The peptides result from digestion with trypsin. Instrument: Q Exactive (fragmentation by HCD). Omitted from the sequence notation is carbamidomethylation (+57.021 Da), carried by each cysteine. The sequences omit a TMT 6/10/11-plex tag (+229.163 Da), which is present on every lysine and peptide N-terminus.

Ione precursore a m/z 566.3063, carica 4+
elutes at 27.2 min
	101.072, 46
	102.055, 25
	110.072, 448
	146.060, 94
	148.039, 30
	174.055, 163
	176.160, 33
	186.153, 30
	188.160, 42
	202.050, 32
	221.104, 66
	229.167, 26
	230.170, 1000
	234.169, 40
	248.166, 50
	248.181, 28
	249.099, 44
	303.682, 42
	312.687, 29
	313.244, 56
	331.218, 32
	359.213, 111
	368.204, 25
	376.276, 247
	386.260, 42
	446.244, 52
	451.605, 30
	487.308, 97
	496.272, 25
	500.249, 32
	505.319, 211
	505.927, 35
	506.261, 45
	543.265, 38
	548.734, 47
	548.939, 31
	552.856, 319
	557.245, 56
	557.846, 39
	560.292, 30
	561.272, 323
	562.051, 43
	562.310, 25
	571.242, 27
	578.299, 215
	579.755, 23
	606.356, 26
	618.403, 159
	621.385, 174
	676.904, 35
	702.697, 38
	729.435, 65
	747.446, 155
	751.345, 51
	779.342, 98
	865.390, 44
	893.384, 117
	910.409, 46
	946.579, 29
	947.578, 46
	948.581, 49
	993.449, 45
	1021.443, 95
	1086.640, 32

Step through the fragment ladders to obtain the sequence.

At charge 4+, a precursor m/z of 566.3063 gives a neutral mass of 2261.196 Da.

y ladder (C-terminus first), start = water + proton (19.018):
y1 376.276: +357.258 = K(+229.16)
y2 505.319: +129.043 = E
y3 618.403: +113.084 = L/I
y4 747.446: +129.043 = E
Subtracting the last y ion from MH+: 1514.76 = a stretch of undetermined residues

b series read N-terminus first; origin at a proton (1.007):
b1 359.213: +358.206 = E with the terminal +229.16
b2 446.244: +87.031 = S
b3 561.272: +115.028 = D
b 779.342: +218.070 = a gap (could be A + M(+15.99), or M + S, in either order)
b 893.384: +114.042 = N
b 1021.443: +128.059 = Q

From b 1021.443, y 747.446 and the neutral mass: 494.32 = a gap (could be H + K(+229.16), in either order)

Partial sequence: ESD[218.070 Da]NQ[494.32 Da]ELEK. Any L could be I.

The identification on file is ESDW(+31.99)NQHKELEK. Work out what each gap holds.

W(+31.99) accounts for the 218.070 gap (calc. 218.069).
HK(+229.16) accounts for the 494.32 gap (calc. 494.317).
Peptide mass: 2261.190 Da (calculated).

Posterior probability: 0.90
Peak assignments: 230.170 -> tag ion | 110.072 -> imm(H) | 561.272 -> b3 | 552.856 -> y5^2+ | 376.276 -> y1 | 505.319 -> y2 | 621.385 -> y6^2+ | 618.403 -> y3 | 747.446 -> y4 | 893.384 -> b5 | 359.213 -> b1 | 779.342 -> b4 | 487.308 -> y2-18 | 1021.443 -> b6 | 729.435 -> y4-18 | 446.244 -> b2 | 751.345 -> a4 | 101.072 -> imm(Q) | 993.449 -> a6 | 506.261 -> b8^3+ iso1 | 865.390 -> a5 | 562.051 -> p-17^4+ | 543.265 -> b3-18 | 676.904 -> y7-17^2+ | 505.927 -> b8^3+ | 331.218 -> a1 | 548.939 -> b9^3+ | 571.242 -> b7-17^2+ | 102.055 -> imm(E) | 579.755 -> b7^2+